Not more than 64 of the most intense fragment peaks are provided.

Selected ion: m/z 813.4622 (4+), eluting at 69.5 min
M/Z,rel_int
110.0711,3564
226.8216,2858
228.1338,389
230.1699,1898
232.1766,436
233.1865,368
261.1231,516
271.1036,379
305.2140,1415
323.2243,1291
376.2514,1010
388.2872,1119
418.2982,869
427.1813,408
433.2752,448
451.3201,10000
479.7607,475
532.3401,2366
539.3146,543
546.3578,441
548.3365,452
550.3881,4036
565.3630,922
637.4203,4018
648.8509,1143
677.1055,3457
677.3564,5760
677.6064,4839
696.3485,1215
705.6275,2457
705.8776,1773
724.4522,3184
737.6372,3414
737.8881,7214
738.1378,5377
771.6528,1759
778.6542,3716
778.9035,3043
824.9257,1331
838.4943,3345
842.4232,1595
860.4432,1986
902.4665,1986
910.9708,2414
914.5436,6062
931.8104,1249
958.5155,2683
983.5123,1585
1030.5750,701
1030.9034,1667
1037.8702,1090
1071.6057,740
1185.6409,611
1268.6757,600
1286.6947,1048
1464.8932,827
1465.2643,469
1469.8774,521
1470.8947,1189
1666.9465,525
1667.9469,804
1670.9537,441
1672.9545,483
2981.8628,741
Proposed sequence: [+304.2071]-LNPDVDINTHPYIATGLK[+304.2071]DNK[+304.2071]
Confidence: very high, 99%
Other possibilities: -
Formula: C127[13C]21H239N31[15N]6O43; Intensity explained: 25%; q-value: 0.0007; Protein: Diaminopimelate decarboxylase (lysA, Q6MM66); Location: 147-167
Explained peaks:
451.32  y1
914.54  y11++
110.07  H immonium
958.52  b6
532.34  b2
305.21  intact tag
1286.69  b9
565.36  y2
418.30  b1
1071.61  b7
1185.64  b8
1268.68  b9-H2O
548.34  y2-NH3
427.18  int PDVD

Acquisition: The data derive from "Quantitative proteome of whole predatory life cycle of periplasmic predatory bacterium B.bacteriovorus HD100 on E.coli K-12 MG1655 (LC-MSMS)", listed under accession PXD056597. The material is from Bdellovibrio bacteriovorus HD100. The protease used was trypsin. Spectra from Orbitrap Fusion Lumos.